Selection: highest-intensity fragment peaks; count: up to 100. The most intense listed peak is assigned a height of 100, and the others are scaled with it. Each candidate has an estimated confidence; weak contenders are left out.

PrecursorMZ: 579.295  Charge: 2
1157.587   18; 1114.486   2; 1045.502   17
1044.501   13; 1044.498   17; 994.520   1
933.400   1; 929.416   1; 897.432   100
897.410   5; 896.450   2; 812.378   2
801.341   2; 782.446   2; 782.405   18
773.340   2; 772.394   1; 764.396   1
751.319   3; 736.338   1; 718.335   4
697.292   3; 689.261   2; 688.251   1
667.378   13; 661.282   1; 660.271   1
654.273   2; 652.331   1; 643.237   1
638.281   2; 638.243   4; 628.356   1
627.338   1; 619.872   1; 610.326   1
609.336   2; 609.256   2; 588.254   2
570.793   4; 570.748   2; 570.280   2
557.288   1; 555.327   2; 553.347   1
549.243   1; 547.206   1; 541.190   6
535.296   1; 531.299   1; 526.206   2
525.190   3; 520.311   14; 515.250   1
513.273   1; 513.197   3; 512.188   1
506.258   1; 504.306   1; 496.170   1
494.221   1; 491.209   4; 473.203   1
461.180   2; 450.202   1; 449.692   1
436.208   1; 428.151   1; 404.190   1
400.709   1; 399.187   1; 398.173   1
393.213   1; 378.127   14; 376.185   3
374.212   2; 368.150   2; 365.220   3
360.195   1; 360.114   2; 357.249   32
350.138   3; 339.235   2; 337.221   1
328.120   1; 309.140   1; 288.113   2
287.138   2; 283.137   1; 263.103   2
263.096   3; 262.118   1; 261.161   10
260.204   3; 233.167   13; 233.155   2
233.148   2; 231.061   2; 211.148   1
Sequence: LFDDFYPLK
Assignment confidence: near certain
Mods: none
Chemical formula: C58H80N10O15
Theoretical neutral mass: 1156.5805 Da
Observed mass: 1156.575 Da
Residues whose order the peaks leave open: P7-K9
Identified fragments: 231.061: internal DD, 233.167: a2, 261.161: b2, 263.103: internal FD, 357.249: y3, 376.185: b3, 378.127: internal FDD, 473.203: b4-H2O, 491.209: b4, 520.311: y4, 541.190: internal DDFY, 638.281: b5, 667.378: y5, 764.396: y6-H2O, 782.405: y6, 801.341: b6, 897.432: y7, 1044.501: y8, 1045.502: y8 isotope, 1157.587: prec

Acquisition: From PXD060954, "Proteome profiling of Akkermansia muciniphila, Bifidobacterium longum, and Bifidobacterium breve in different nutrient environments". The sample was prepared from Akkermansia muciniphila ATCC BAA-835. Conditions of this sample: strain: ATCC BAA-835; treatment: monoculture; medium: BHI base medium; material: cell pellet; time: 24 h. The proteins had been digested by trypsin. For these measurements the instrument was timsTOF Pro.